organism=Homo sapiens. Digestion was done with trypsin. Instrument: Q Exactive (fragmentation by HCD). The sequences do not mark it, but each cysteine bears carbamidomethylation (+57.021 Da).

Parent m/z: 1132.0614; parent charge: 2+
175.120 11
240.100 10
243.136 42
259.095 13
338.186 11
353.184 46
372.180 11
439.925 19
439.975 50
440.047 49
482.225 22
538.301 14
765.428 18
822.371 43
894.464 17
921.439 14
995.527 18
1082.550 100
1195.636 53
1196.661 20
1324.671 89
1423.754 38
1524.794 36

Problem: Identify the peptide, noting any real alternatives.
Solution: (-17.03)-QQLEEQTVELSTEVQSLYR [99%]

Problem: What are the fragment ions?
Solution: y9 = 1082.550 | y11 = 1324.671 | y10 = 1195.636 | b3 = 353.184 | b7-H2O = 822.371 | internal-LE = 243.136 | y12 = 1423.754 | y13 = 1524.794 | b4 = 482.225 | y8 = 995.527 | y6 = 765.428 | y7 = 894.464 | b8-H2O = 921.439 | y4 = 538.301 | internal-EE = 259.095 | y2 = 338.186 | y1 = 175.120 | internal-LEE = 372.180 | b2 = 240.100